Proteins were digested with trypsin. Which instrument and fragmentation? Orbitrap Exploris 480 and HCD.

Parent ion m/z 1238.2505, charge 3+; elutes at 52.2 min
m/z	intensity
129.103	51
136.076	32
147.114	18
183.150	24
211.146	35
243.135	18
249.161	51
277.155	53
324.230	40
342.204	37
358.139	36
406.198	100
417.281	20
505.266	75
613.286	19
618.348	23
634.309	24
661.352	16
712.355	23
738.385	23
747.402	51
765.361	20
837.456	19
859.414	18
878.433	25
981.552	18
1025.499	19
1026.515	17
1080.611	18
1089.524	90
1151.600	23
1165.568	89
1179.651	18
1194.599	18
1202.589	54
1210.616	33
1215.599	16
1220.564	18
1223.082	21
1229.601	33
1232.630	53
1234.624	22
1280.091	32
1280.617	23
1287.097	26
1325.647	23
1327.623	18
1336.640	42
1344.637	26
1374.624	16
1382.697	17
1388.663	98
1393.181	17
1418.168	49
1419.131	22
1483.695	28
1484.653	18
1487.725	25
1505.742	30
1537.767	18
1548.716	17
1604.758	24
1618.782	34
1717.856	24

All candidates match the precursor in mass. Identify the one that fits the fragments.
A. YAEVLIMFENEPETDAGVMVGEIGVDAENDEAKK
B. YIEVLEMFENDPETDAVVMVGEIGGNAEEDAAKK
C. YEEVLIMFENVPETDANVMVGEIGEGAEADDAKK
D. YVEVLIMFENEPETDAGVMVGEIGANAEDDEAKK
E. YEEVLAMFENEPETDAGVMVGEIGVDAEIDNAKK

The answer is YIEVLEMFENDPETDAVVMVGEIGGNAEEDAAKK, option B. Match counts for b and y ions: 1 for A, 24 for B, 10 for C, 1 for D and 2 for E.

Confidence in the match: very strong, 99%
Annotation: 129.103 -> y1-18, 136.076 -> Y immonium, 147.114 -> y1, 243.135 -> int IE, 249.161 -> a2, 277.155 -> b2, 342.204 -> int IEV, 406.198 -> b3, 417.281 -> y4, 505.266 -> b4, 613.286 -> int PETDAV, 618.348 -> b5, 661.352 -> y6, 747.402 -> b6, 859.414 -> y17^2, 878.433 -> b7, 1025.499 -> b8, 1089.524 -> y11, 1165.568 -> y23^2, 1202.589 -> y12, 1223.082 -> y24^2, 1280.091 -> y25^2, 1344.637 -> y26^2, 1388.663 -> y14, 1418.168 -> y27^2, 1483.695 -> y28^2, 1487.725 -> y15, 1604.758 -> y30^2, 1618.782 -> y16, 1717.856 -> y17